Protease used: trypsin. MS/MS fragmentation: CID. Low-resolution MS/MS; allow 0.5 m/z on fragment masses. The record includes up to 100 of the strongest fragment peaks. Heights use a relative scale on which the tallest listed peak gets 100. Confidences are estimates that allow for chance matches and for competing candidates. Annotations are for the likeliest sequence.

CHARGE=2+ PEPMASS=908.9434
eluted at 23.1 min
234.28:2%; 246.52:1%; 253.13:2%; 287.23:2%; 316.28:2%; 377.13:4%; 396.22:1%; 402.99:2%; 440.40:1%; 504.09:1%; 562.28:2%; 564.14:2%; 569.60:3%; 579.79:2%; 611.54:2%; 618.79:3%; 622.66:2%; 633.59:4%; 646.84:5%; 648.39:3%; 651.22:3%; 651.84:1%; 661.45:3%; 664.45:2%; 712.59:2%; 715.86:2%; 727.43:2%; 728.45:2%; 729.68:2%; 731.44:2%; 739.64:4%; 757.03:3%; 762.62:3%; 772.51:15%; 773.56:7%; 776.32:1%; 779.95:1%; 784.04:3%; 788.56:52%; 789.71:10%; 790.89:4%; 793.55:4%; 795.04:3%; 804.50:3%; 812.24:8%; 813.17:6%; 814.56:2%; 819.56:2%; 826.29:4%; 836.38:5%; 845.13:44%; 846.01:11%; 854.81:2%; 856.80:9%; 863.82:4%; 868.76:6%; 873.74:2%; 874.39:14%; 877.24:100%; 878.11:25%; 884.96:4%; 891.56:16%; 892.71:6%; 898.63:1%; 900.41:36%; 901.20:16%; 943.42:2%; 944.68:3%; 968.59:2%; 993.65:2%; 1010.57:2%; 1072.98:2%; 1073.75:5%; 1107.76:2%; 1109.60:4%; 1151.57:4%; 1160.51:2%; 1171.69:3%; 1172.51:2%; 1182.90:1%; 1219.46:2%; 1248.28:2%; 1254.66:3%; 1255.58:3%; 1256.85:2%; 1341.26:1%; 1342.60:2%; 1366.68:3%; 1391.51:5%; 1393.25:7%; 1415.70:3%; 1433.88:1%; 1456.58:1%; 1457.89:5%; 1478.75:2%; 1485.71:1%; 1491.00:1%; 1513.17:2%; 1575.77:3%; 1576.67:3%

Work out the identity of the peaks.
- y6, 633.59
- y7 +E, 762.62
- y10 +VM(ox)Y, 1171.69
- y14, 1575.77
- y14²⁺, 788.56
- y15²⁺ +L, 845.13
- y3-NH3, 316.28
- b7-NH3, 728.45
- b8-H2O, 874.39
- p-H2O²⁺, 900.41
- y10 13C, 1172.51
- y14 13C, 1576.67

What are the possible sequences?
KLPSGYVM(ox)YEANDVSK, 0.98

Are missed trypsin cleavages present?
Yes, 1; the enzyme did not cut after K1.

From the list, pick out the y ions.
y6, y7, y10, y14 and y15.